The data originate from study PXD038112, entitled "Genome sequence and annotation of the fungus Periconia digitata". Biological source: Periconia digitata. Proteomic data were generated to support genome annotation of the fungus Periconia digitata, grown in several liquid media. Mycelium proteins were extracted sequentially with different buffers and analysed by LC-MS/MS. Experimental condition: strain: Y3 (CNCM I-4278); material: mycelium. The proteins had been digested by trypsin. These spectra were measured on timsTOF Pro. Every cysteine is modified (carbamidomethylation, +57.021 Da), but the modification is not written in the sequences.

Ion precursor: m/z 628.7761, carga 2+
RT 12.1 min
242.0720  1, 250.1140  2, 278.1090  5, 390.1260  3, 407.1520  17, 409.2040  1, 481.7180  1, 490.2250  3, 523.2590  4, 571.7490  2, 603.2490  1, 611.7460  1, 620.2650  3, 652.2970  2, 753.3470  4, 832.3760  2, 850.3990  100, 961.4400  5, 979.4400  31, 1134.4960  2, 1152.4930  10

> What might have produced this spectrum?
NYEPTENAYR 99%

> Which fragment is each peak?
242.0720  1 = none, 250.1140  2 = a2, 278.1090  5 = b2, 390.1260  3 = b3-NH3, 407.1520  17 = b3, 409.2040  1 = none, 481.7180  1 = none, 490.2250  3 = y8 2+, 523.2590  4 = y4, 571.7490  2 = y9 2+, 603.2490  1 = none, 611.7460  1 = none, 620.2650  3 = precursor-NH3 2+, 652.2970  2 = y5, 753.3470  4 = y6, 832.3760  2 = none, 850.3990  100 = y7, 961.4400  5 = y8-H2O, 979.4400  31 = y8, 1134.4960  2 = none, 1152.4930  10 = none

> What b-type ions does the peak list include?
b2 and b3.

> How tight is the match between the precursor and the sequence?
With a calculated m/z of 628.7807, the error comes to -7.4 ppm.

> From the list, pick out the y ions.
y4, y5, y6, y7, y8 and y9.